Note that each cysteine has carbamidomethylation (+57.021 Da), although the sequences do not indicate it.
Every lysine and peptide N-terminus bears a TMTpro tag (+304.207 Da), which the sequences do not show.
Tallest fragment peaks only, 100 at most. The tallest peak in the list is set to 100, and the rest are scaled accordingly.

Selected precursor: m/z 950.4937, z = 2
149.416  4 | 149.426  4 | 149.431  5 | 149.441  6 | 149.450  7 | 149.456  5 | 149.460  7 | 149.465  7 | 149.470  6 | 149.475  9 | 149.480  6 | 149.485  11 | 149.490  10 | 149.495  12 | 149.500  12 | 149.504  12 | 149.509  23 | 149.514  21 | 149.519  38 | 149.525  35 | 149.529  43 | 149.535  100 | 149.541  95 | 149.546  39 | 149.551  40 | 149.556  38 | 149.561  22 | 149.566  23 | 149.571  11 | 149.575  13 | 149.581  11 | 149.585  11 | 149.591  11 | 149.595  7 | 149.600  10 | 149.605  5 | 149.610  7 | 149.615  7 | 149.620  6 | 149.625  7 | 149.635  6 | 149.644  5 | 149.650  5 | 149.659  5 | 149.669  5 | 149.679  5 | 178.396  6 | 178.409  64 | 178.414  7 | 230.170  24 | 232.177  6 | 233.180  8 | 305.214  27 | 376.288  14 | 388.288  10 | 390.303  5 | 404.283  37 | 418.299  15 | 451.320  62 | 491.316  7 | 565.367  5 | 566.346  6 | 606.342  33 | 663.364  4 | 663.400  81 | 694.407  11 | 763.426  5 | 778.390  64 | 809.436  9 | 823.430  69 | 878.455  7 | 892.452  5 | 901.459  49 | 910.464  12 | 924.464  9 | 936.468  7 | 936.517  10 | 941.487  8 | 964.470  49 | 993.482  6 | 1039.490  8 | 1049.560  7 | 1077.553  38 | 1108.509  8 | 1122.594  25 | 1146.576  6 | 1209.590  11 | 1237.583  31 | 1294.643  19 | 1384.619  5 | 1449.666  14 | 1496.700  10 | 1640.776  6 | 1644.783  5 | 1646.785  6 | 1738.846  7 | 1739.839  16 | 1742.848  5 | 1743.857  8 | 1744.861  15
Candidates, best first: {"VSDGDWICPDK": 0.99}
Modified residues: only the fixed ones
Chemical formula: C71[13C]14H132N16[15N]4O26S
Theoretical neutral mass: 1898.9693 Da
Precursor error: +1.8 ppm
Matched intensity: 35%
Bond coverage: 10 of 10
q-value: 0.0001
Species: Homo sapiens
Observed mass: 1898.973 Da
Explained peaks:
ion	m/z
intact tag	305.214
a1	376.288
b1	404.283
y1	451.320
b2	491.316
y2	566.346
b3	606.342
b4	663.364
y3	663.400
b5	778.390
y4	823.430
y5	936.517
prec-H2O^2+	941.487
b6	964.470
a7	1049.560
b7	1077.553
y6	1122.594
a8	1209.590
b8	1237.583
y8	1294.643
b10	1449.666
y10	1496.700

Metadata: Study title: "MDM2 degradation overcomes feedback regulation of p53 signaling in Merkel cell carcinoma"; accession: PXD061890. The sample comes from Homo sapiens. Digested with trypsin. Acquisition details: instrument Orbitrap Fusion Lumos, fragmentation HCD.